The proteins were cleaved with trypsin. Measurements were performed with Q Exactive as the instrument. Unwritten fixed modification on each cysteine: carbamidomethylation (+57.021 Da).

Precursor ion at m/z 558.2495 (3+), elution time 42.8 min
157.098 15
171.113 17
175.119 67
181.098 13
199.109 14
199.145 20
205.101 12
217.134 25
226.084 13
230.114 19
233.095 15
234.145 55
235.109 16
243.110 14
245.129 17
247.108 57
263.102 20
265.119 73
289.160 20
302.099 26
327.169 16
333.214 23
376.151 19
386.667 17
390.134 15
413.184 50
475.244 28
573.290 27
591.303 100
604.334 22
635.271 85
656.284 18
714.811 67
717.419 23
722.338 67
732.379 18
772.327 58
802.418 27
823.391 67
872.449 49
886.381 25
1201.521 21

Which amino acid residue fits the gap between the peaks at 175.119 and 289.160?
They sit 114.041 apart, and that matches asparagine (N) (residue mass 114.043).

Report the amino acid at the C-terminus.
Arginine, R.

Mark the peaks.
175.12 y1 +R | 289.16 y2 +N | 475.24 y3 +W | 635.27 y4 +C | 772.33 y5 +H | 386.67 y5(2+) | 886.38 y6 +N | 714.81 y11(2+) | 245.13 b2 +FP | 217.13 a2

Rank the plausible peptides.
FPTQNQANHCWNR - secure, 99%